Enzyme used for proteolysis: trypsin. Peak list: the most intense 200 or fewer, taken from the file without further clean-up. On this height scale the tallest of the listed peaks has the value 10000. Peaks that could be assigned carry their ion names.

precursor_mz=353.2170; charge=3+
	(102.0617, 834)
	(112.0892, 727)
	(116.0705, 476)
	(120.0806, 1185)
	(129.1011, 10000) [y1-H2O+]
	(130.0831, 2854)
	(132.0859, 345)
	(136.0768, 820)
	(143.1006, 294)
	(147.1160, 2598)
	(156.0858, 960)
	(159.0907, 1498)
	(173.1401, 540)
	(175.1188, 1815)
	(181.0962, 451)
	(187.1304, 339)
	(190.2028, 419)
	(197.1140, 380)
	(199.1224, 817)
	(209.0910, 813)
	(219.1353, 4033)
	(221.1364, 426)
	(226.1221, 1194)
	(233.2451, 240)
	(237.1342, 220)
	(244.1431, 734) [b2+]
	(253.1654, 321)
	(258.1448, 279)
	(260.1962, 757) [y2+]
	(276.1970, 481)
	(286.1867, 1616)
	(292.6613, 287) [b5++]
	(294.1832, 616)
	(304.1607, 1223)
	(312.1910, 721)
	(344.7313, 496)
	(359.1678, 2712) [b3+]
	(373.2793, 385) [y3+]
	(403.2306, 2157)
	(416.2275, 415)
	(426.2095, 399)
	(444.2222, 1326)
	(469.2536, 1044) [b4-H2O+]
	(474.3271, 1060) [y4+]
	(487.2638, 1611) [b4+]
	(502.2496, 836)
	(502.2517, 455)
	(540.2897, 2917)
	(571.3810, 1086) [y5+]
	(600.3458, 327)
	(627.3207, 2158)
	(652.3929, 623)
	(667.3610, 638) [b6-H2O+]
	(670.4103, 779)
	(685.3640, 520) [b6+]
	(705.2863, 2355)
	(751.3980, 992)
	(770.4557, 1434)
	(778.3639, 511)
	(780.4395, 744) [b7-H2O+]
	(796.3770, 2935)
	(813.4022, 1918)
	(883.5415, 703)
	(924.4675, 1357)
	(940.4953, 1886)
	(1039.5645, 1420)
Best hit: RSDKPTLIK [99%]
Mods: none | Molecular formula: C46H84N14O14 | Precursor mass error: +0.0 ppm | Bonds covered: 6 of 8 | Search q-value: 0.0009 | Order not fixed by the main ion series: R1-S2, I8-K9
Likely interfering peptide: DKWSHVER/3 at m/z 352.85, with y1+ 175.1188, y2+ 304.1607, y3+ 403.2306, y4+ 540.2897, y5+ 627.3207, y6+ 813.4022